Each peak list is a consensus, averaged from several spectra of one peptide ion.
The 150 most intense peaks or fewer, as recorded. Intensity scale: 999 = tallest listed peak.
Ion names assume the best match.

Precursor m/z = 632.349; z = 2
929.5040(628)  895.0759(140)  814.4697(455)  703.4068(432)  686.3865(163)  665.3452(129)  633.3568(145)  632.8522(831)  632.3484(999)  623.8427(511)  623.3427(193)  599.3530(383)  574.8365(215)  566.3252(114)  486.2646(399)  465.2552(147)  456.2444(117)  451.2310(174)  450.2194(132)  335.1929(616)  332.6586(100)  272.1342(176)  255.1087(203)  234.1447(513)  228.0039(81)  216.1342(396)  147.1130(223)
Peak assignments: 147.11 -> y1; 216.13 -> y2-H2O; 234.14 -> y2; 255.11 -> b2-NH3; 272.13 -> b2; 335.19 -> y3; 450.22 -> y4; 456.24 -> b8-H2O(2+); 465.26 -> b8(2+); 486.26 -> b4; 566.33 -> y10-NH3(2+); 574.84 -> y10(2+); 599.35 -> b5; 623.34 -> precursor-H2O(2+); 623.84 -> precursor-NH3(2+); 632.35 -> precursor(2+); 632.85 -> precursor(2+) isotope; 633.36 -> precursor(2+) 2nd isotope; 665.35 -> y6; 686.39 -> b6; 814.47 -> b7; 929.50 -> b8
Top candidate: DRLTISKDTSK
Probability: 99%
Lower-ranked matches: none close
Theoretical neutral mass: 1262.6830 Da | Bond coverage: 9 of 10 | Stretches of unproven order: L3-T4

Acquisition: Method used for fragmentation: HCD.